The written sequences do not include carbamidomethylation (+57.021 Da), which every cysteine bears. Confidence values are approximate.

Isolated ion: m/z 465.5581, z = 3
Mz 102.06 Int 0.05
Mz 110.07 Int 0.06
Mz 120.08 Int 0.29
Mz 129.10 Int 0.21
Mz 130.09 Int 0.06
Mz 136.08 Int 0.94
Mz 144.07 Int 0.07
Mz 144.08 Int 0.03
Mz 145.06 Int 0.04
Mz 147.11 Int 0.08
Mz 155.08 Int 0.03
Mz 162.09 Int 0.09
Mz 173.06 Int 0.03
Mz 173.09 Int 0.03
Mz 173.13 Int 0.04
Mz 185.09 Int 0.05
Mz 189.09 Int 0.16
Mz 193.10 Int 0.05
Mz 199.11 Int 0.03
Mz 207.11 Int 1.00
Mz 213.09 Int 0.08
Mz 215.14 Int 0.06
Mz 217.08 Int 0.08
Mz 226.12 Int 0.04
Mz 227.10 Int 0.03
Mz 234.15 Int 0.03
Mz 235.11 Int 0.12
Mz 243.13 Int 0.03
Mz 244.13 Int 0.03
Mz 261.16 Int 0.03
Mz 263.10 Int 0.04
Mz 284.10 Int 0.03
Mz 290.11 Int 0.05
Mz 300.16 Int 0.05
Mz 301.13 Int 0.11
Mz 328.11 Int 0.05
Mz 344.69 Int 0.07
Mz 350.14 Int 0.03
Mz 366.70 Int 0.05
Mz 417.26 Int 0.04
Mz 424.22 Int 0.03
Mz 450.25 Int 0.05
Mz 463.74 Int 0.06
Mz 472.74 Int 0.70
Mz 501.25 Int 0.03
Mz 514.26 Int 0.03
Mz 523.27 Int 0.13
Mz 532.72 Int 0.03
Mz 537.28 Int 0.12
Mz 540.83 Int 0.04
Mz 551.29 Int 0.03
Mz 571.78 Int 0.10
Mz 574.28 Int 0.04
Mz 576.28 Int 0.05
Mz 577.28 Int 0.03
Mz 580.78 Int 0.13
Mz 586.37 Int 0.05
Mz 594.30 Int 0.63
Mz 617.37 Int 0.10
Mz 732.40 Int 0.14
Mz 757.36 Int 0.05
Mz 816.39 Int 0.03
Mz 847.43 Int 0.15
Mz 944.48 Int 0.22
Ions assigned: 207.11 a2; 472.74 y8^2+; 120.08 F immonium; 944.48 y8; 129.10 y1-H2O; 189.09 internal DT-CO; 847.43 y7; 732.40 y6; 580.78 y10^2+; 523.27 y9^2+; 235.11 b2; 571.78 y10-H2O^2+; 617.37 y5; 213.09 internal PD; 217.08 internal DT; 147.11 y1; 463.74 y8-H2O^2+; 130.09 y1-NH3; 328.11 internal PDD; 185.09 internal PD-CO; 366.70 y6^2+; 263.10 internal FD; 417.26 y3; 514.26 y9-H2O^2+; 350.14 b3; 244.13 y2-NH3; 424.22 y7^2+; 199.11 internal TP; 261.16 y2
First choice: SFDTPDDSIRNK
P(correct): 0.99
Also possible: none
PTMs: none | Chemical formula: C58H91N17O23 | Monoisotopic mass: 1393.6474 Da | Precursor mass error: +3.7 ppm | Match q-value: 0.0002 | Protein match: 4-aminobutyrate aminotransferase, mitochondrial (ABAT, P80404) | Organism: Homo sapiens | Neutral mass: 1393.652 Da | Cleavage: one end was not made by the enzyme

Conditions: Species of origin: Homo sapiens. Sarkosyl-insoluble pellets dissolved in hexafluoroisopropanol, dried, reduced/alkylated in urea, digested with Lys-C then trypsin, desalted on C18/Poros R3 stage tips; label-free LC-MS/MS on Q Exactive Plus Orbitrap. Sample details: material: brain; extract: sarkosyl-insoluble fraction; method: label-free LC-MS/MS, Q Exactive Plus. Cleavage enzyme: trypsin. The method of fragmentation was HCD.